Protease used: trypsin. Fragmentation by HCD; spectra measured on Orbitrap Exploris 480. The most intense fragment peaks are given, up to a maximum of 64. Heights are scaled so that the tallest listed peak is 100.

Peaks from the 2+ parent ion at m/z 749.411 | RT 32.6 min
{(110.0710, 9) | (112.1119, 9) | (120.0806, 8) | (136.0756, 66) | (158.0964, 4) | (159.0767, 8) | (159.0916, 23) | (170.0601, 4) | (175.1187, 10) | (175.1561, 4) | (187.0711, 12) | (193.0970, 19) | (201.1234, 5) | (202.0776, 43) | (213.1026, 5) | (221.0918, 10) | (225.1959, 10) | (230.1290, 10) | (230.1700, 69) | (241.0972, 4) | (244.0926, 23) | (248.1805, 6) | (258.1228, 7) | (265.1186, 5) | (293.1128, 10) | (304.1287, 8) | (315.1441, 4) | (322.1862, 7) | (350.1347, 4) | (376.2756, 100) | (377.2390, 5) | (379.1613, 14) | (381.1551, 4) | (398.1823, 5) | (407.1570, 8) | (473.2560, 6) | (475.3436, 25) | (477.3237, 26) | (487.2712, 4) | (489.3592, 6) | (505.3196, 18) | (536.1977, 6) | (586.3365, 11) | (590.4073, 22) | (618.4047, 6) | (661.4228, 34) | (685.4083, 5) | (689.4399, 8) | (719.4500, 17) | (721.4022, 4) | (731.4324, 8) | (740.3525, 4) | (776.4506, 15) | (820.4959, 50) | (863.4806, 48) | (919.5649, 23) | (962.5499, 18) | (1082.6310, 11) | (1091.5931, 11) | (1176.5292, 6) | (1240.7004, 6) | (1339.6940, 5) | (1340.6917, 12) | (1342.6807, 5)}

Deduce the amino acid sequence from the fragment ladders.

Precursor m/z 749.411, charge 2+, neutral mass 1496.807 Da.

The y-ion series, read from the C-terminus, with a start of 19.018 (water plus a proton):
y1 376.2756: +357.2578 = K(+229.16)
y2 477.3237: +101.0481 = T
y3 590.4073: +113.0836 = L/I
y4 719.4500: +129.0427 = E
y5 820.4959: +101.0459 = T
y6 919.5649: +99.0690 = V
y7 1082.6310: +163.0661 = Y
y9 1240.7004: +158.0694 = a gap (could be A + S, or G + T, in either order)
Spacing between the final y ion and MH+: 257.11 = a gap (could be A + W, or E + Q, in either order)

Series: b; read from: N-terminus; start: a proton (1.007):
b2 258.1228: +257.1155 = a gap (could be A + W, or E + Q, in either order)
b3 315.1441: +57.0213 = G

Across the two ladders, b 315.1441 to the complement of y 1082.6310: 101.05 = T

The steps fix <gap 257.1155>GTYVTELTK(+229.16), where a mass stands for residues that they leave open. L = Leu or Ile.

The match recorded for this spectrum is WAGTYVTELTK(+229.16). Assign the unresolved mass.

WA accounts for the 257.1155 gap (calc. 257.116).
Peptide mass: 1496.808 Da (calculated).

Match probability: 0.99
Interpreted peaks:
136.0756  imm. Y
159.0916  imm. W
230.1290  a2
230.1700  tag ion
258.1228  b2
315.1441  b3
376.2756  y1
398.1823  b4-H2O
477.3237  y2
590.4073  y3
719.4500  y4
820.4959  y5
919.5649  y6
1082.6310  y7
1240.7004  y9